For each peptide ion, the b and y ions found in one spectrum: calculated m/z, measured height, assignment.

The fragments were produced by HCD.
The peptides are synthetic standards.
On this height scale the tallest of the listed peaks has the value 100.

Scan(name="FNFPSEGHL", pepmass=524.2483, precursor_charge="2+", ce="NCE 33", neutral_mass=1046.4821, mz_values=np.array([262.119,269.161,320.158,326.182,393.693,409.187,455.225,542.257,639.310,786.378,900.421]), intensity_values=np.array([93,15,15,15,7,6,8,22,100,30,8]), assignment=["b2","y2","y6++","y3","y7++","b3","y4","y5","y6","y7","y8"])

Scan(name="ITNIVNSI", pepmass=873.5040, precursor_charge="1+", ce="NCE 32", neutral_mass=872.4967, mz_values=np.array([215.139,219.134,329.182,333.177,442.266,541.334,655.377,742.409]), intensity_values=np.array([22,14,29,33,65,100,14,13]), assignment=["b2","y2","b3","y3","b4","b5","b6","b7"])

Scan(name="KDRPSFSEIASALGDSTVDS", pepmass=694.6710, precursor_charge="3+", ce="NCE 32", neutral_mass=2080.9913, mz_values=np.array([106.050,221.077,244.129,400.230,409.711,474.233,530.775,566.293,609.809,645.328,701.870,730.381,731.383,787.894,818.416,831.410,881.934,931.468,947.458,988.982,1060.542,1131.579,1218.611,1289.648]), intensity_values=np.array([41,100,9,7,5,24,24,34,29,95,53,17,9,59,5,21,17,9,19,9,12,14,5,10]), assignment=["y1","y2","b2","b3","b7++","b8++","b9++","b10++","b11++","b12++","b13++","b14++","b6","b15++","b7","b16++","b17++","b18++","b8","b19++","b9","b10","b11","b12"])

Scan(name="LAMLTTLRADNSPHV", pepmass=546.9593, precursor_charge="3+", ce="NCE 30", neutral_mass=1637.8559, mz_values=np.array([118.086,185.128,255.145,316.169,352.198,429.253,439.230,504.765,553.273,555.289,605.812,644.340,662.354,668.300,727.875,739.337,763.393,1109.570,1210.617]), intensity_values=np.array([3,39,7,11,14,1,2,3,8,12,61,1,57,1,100,2,54,1,3]), assignment=["y1","b2","y2","b3","y3","b4","y4","y9++","y5","y10++","y11++","b12++","y12++","y6","y13++","y7","y14++","y10","y11"])

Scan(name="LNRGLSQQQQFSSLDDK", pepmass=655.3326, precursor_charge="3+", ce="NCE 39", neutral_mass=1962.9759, mz_values=np.array([147.113,228.134,262.140,321.190,377.167,384.235,385.219,441.257,449.249,490.251,513.278,554.341,577.283,641.373,664.315,769.432,811.383,897.490,939.442,1025.549,1067.500,1153.607]), intensity_values=np.array([40,6,100,3,66,24,12,31,6,29,5,72,45,48,69,74,45,32,9,15,2,4]), assignment=["y1","b2","y2","b6++","y3","b3","b7++","b4","b8++","y4","b9++","b5","y5","b6","y6","b7","y7","b8","y8","b9","y9","b10"])